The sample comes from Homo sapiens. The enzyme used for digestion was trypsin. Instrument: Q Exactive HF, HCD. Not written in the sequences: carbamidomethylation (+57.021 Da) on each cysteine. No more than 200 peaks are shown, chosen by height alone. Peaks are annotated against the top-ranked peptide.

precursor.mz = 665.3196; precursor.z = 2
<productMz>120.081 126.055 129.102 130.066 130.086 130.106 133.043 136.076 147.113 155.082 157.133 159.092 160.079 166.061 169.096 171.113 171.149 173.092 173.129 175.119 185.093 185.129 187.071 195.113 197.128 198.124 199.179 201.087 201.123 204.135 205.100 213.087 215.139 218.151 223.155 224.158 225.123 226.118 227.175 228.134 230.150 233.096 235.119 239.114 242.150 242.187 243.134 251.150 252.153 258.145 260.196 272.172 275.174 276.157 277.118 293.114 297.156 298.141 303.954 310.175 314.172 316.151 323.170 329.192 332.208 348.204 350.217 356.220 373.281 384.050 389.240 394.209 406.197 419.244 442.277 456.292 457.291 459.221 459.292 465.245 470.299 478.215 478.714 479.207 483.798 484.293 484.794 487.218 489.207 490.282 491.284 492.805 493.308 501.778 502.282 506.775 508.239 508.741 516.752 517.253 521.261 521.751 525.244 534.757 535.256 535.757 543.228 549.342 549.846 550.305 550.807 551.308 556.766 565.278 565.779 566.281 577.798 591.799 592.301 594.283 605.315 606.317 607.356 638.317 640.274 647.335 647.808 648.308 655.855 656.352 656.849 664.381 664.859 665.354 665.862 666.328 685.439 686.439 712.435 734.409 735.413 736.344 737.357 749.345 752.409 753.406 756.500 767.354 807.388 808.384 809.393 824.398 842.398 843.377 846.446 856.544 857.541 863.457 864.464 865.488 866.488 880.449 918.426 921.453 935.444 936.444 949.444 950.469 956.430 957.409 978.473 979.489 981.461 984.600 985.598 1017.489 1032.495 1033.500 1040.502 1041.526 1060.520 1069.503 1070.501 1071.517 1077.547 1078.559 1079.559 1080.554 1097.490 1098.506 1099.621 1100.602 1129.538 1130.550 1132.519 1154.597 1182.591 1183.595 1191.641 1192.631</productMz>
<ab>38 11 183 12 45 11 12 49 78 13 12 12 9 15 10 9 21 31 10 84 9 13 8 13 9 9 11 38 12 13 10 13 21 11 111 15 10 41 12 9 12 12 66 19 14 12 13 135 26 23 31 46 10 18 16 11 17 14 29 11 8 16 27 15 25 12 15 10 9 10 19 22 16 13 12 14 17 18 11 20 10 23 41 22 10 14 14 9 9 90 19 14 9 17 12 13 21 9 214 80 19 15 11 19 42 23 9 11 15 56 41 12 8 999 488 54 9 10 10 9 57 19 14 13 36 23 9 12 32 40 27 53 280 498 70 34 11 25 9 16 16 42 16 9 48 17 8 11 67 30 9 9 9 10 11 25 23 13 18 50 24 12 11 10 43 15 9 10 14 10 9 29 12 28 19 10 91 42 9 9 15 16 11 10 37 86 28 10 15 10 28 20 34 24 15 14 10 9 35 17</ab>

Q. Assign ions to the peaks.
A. 175.119 y1 +R, 419.244 y3 +LM, 490.282 y4 +A, 605.315 y5 +N[Deamidated], 736.344 y6 +M, 807.388 y7 +A, 935.444 y8 +Q, 1032.495 y9 +P, 516.752 y9^2, 1129.538 y10 +P, 565.278 y10^2, 201.087 b2 +AE, 298.141 b3 +P, 594.283 b6 +PQA, 918.426 y8-NH3, 508.239 y9-NH3^2, 556.766 y10-NH3^2, 173.092 a2, 157.133 internal-AL-CO, 185.129 internal-AL, 187.071 internal-N[Deamidated]A, 195.113 internal-PP, 198.124 internal-PQ-CO, 226.118 internal-PQ, 297.156 internal-PQA, 323.170 internal-PPQ, 394.209 internal-PPQA, 640.274 internal-PPQAMN[Deamidated], 491.284 y4 isotope, 508.741 y9-NH3^2 isotope, 517.253 y9^2 isotope, 565.779 y10^2 isotope, 566.281 y10^2 2nd isotope, 606.317 y5 isotope, 936.444 y8 isotope, 1033.500 y9 isotope, 1130.550 y10 isotope

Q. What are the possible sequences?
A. AEPPQAMN[Deamidated]ALMR
Match probability: 99%

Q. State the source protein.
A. Interleukin enhancer-binding factor 3 (ILF3, Q12906), residues 397 to 408.

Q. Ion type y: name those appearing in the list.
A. y1, y3, y4, y5, y6, y7, y8, y9 and y10.